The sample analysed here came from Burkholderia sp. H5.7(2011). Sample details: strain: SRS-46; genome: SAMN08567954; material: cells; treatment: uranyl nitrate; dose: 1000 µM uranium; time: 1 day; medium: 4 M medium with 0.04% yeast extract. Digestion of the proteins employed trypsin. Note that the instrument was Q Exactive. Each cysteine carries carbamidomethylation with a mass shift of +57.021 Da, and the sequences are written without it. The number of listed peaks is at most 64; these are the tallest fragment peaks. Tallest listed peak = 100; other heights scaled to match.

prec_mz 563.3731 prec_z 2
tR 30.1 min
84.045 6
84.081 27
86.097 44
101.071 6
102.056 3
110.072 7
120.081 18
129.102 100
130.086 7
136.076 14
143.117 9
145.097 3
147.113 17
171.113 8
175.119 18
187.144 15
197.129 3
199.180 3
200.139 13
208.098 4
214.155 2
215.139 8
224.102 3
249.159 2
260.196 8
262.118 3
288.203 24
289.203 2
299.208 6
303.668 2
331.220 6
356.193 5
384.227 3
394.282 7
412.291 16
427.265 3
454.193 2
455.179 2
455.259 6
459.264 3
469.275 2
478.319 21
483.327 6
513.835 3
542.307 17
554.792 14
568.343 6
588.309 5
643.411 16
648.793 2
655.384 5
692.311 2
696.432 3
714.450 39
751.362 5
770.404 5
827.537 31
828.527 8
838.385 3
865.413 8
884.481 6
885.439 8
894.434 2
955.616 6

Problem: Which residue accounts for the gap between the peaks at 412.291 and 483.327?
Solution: The gap is 71.036, which matches alanine (A), residue mass 71.037.

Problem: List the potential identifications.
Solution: VAKLAGGVAVIK
Estimated probability: 0.99
Other contenders: nothing close

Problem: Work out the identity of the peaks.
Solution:
147.113 y1
260.196 y2
643.411 y7
714.450 y8
827.537 y9
955.616 y10
478.319 y10(2+)
513.835 y11(2+)
171.113 b2
299.208 b3
412.291 b4
483.327 b5
696.432 b8
129.102 y1-H2O
130.086 y1-NH3
394.282 b4-H2O
143.117 a2
84.081 K-NH3 immonium
86.097 L/I immonium